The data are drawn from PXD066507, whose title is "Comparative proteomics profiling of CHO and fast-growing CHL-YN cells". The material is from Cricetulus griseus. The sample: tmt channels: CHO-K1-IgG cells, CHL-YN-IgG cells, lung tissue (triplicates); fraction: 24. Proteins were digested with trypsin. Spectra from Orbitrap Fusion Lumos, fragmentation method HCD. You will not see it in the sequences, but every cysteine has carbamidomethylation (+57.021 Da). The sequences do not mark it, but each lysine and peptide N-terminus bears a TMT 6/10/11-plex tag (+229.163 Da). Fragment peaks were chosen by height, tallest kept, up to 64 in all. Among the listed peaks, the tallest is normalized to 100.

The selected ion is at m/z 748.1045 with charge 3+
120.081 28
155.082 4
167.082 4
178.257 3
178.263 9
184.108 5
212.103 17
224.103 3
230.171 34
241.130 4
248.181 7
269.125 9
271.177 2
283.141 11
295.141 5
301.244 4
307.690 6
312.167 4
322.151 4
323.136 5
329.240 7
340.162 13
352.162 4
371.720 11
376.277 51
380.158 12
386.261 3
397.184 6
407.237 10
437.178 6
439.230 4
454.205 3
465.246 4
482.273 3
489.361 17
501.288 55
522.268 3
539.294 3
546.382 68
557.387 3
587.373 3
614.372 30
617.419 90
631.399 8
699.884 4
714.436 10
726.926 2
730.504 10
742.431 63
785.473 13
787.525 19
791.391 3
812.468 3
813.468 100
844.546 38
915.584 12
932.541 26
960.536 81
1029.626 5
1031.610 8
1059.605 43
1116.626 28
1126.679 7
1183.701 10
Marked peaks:
- 376.28: y1
- 489.36: y2
- 546.38: y3
- 617.42: y4
- 730.50: y5
- 787.53: y6
- 844.55: y7
- 915.58: y8
- 1029.63: y9
- 1126.68: y10
- 1183.70: y11
- 329.24: b1
- 386.26: b2
- 501.29: b3
- 614.37: b4
- 742.43: b5
- 813.47: b6
- 960.54: b7
- 1059.61: b8
- 1116.63: b9
- 301.24: a1
- 714.44: a5
- 785.47: a6
- 932.54: a7
- 1031.61: a8
- 155.08: int GP
- 184.11: int PN-CO
- 212.10: int PN
- 269.13: int GPN
- 283.14: int PNA
- 340.16: int GPNA
- 397.18: int PNAGG
- 120.08: imm F
- 230.17: intact tag
Peptide candidates:
#1 VGDLQAFVGPNAGGIAGLK (99%)
PTMs: only the fixed ones | Chemical formula: C96[13C]8H170N24[15N]2O28 | Calculated mass: 2241.2887 Da | Precursor error: +1.3 ppm | Intensity explained: 86% | Backbone bonds with an ion: 18 of 18